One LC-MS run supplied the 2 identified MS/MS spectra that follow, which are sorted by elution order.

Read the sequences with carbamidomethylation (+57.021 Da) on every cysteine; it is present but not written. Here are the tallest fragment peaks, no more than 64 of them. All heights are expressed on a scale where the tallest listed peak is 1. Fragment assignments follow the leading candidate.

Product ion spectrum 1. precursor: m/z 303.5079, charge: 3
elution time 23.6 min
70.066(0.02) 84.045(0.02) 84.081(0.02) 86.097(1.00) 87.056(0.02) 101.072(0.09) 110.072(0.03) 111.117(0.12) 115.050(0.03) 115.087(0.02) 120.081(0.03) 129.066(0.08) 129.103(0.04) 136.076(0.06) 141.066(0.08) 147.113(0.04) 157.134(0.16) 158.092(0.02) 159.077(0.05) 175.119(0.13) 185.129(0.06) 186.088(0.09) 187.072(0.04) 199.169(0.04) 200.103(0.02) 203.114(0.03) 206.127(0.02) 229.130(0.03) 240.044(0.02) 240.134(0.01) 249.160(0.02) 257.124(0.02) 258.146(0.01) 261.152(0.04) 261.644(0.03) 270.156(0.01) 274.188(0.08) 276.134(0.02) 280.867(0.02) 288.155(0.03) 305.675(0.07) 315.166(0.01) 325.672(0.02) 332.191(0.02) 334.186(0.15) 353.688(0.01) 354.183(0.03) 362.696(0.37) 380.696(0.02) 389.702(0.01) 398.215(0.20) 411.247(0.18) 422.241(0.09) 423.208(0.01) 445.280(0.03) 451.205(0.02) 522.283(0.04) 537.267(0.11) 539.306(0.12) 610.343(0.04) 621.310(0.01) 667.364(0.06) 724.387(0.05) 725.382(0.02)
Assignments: 175.12 = y1+ +R | 274.19 = y2+ +V | 411.25 = y3+ +H | 206.13 = y3++ | 539.31 = y4+ +Q | 270.16 = y4++ | 610.34 = y5+ +A | 305.68 = y5++ | 667.36 = y6+ +G | 334.19 = y6++ | 724.39 = y7+ +G | 362.70 = y7++ | 398.22 = y8++ +A | 185.13 = b2+ +LA | 158.09 = y1-NH3+ | 522.28 = y4-NH3+ | 261.64 = y4-NH3++ | 325.67 = y6-NH3++ | 354.18 = y7-NH3++ | 389.70 = y8-NH3++ | 157.13 = a2+ | 87.06 = int(GG-CO) | 115.05 = int(GG) | 129.07 = int(AG) | 186.09 = int(AGG) | 200.10 = int(AQ) | 257.12 = int(GAQ) | 84.05 = Imm-Q-NH3 | 86.10 = Imm-L/I | 101.07 = Imm-Q | 110.07 = Imm-H
Assignment: LAGGAQHVR
Estimated confidence: 0.99

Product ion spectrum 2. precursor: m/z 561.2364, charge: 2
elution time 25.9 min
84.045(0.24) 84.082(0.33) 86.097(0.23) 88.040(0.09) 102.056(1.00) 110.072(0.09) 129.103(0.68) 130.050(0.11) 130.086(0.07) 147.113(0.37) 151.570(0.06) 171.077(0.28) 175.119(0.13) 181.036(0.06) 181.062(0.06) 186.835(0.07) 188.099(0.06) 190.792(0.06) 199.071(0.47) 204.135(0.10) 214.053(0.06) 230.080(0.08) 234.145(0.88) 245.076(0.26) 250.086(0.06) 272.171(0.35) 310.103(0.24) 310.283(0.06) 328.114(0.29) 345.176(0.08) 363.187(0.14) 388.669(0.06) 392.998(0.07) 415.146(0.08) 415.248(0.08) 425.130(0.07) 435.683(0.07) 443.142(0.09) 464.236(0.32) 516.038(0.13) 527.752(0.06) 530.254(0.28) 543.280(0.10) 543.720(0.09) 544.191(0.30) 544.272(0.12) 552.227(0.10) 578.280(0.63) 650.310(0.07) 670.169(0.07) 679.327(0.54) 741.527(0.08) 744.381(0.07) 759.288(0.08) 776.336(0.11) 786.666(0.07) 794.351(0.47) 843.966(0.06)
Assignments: 147.11 = y1+ +K | 234.15 = y2+ +S | 363.19 = y3+ +E | 464.24 = y4+ +T | 578.28 = y5+ +N | 679.33 = y6+ +T | 794.35 = y7+ +D | 199.07 = b2+ +[Gln->pyro-Glu]-QS | 328.11 = b3+ +E | 443.14 = b4+ +D | 544.19 = b5+ +T | 129.10 = y1-H2O+ | 130.09 = y1-NH3+ | 345.18 = y3-H2O+ | 776.34 = y7-H2O+ | 181.06 = b2-H2O+ | 310.10 = b3-H2O+ | 425.13 = b4-H2O+ | 84.05 = a1+ | 171.08 = a2+ | 415.15 = a4+ | 552.23 = precursor-H2O++ | 245.08 = int(ED) | 84.08 = Imm-K-NH3 | 88.04 = Imm-D | 102.06 = Imm-E
Assignment: [Gln->pyro-Glu]-QSEDTNTESK
Estimated confidence: 0.99

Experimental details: The sample was sourced from Homo sapiens. Sample conditions: material: glioblastoma cell line cells. Precursor fragmentation: HCD.